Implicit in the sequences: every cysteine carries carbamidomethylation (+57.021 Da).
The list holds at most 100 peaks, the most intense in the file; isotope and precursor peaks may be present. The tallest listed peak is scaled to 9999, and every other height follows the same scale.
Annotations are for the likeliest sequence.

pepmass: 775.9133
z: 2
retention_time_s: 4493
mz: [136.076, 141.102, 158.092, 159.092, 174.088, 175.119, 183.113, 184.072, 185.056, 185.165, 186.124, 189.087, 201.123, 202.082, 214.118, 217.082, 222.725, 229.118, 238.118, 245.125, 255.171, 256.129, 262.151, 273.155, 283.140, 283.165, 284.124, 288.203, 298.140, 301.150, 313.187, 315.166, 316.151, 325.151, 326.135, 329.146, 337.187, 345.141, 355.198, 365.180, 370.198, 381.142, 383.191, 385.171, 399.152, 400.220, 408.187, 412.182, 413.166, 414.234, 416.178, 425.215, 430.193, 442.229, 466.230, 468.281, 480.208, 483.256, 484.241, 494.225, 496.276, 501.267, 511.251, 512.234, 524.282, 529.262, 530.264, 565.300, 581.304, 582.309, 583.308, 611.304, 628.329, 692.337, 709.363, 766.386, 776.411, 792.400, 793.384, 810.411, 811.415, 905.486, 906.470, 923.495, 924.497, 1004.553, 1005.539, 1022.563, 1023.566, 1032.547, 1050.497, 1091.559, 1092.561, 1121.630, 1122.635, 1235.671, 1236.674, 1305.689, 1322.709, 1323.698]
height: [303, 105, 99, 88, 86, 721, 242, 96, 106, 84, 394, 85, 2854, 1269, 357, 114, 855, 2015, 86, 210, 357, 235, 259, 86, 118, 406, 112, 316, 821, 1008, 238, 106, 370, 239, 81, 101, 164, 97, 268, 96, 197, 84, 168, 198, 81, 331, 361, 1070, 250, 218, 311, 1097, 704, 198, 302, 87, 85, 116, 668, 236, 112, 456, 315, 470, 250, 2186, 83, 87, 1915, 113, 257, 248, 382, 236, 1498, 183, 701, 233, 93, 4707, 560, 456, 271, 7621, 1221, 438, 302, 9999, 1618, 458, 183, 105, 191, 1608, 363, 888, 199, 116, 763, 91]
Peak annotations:
ion	m/z
y1	175.12
y2	262.15
y3	425.22
y4	524.28
y5	581.30
y6	709.36
y7	810.41
y8	923.50
y9	1022.56
y10	1121.63
y11	1235.67
y12	1322.71
b2	229.12
b3	316.15
b4	430.19
b5	529.26
b6	628.33
y1-NH3	158.09
y2-NH3	245.13
y3-NH3	408.19
y6-NH3	692.34
y7-H2O	792.40
y7-NH3	793.38
y8-H2O	905.49
y8-NH3	906.47
y9-H2O	1004.55
y9-NH3	1005.54
y12-NH3	1305.69
b3-H2O	298.14
b4-H2O	412.18
b4-NH3	413.17
b5-H2O	511.25
b5-NH3	512.23
b6-NH3	611.30
a2	201.12
a5	501.27
int(SN-CO)	174.09
int(SN-H2O)	184.07
int(NV-CO)	186.12
int(SN)	202.08
int(NV)	214.12
int(SNV-H2O)	283.14
int(SNV)	301.15
int(NVV)	313.19
int(LSN)	315.17
int(SNVV)	400.22
int(LSNV)	414.23
Y immonium	136.08
b5 iso1	530.26
y5 iso1	582.31
y7 iso1	811.42
y8 iso1	924.50
y9 iso1	1023.57
y10 iso1	1122.64
y11 iso1	1236.67
Sequence: DLSNVVLTQGVYSR
Match probability: 99%
Could also be: none close
Elemental formula: C67H111N19O23 | Monoisotopic mass: 1549.8100 Da | Explained intensity: 85% | Bonds covered: 12 of 13 | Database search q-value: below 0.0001 | Protein match: glycerophosphodiester phosphodiesterase (KK1_014947, A0A151SXR3) | Position in protein: 132-145 | Measured neutral mass: 1549.812 Da | Order not shown by the fragments: D1-L2

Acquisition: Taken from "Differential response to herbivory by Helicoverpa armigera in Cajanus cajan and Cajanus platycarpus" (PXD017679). The sample originates from Cajanus cajan. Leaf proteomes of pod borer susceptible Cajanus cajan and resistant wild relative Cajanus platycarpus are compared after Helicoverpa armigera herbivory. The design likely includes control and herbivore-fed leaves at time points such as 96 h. Recorded for this sample: material: leaf. Proteins were cut into peptides with trypsin. The instrument in this experiment was Q Exactive HF.